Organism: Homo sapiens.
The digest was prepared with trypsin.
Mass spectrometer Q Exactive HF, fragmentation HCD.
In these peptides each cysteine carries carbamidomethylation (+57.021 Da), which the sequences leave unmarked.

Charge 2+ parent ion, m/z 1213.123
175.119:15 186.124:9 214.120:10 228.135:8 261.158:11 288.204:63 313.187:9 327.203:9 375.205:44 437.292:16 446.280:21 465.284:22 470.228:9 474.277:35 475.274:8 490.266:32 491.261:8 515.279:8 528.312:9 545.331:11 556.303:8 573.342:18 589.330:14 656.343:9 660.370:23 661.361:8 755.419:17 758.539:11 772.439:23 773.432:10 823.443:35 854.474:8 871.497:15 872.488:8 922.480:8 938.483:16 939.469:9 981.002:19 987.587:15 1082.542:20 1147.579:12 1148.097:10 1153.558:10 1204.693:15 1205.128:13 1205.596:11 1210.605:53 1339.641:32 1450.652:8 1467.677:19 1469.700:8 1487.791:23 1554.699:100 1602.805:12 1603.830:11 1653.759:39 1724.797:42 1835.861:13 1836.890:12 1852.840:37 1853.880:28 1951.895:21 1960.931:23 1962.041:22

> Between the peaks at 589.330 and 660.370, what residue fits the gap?
The peaks are 71.040 apart, matching alanine (A) with residue mass 71.037.

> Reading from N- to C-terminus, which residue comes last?
Arginine [R].

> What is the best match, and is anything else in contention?
FLNVVQAVSQEGACVYAVSDLR
Estimated probability: 0.99

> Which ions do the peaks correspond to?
{"y(14)": 1554.699, "y(2)": 288.204, "y(11)": 1210.605, "b(3)": 375.205, "y(16)": 1724.797, "y(15)": 1653.759, "y(7)": 823.443, "b(4)": 474.277, "y(4)": 490.266, "y(12)": 1339.641, "y(6)": 660.370, "b(7)": 772.439, "a(4)": 446.280, "y(9)": 1082.542, "y(13)": 1467.677, "b(5)": 573.342, "b(7)-NH3": 755.419, "b(8)": 871.497, "y(1)": 175.119, "y(5)": 589.330, "y(17)-NH3": 1835.861, "b(15)": 1602.805, "b(17)": 1836.890, "b(2)": 261.158, "y(10)": 1153.558, "int(NV)": 214.120, "int(LNV)": 327.203, "int(NV-CO)": 186.124, "int(NVV)": 313.187, "y(13)-NH3": 1450.652, "int(LN)": 228.135, "b(8)-NH3": 854.474, "b(5)-NH3": 556.303}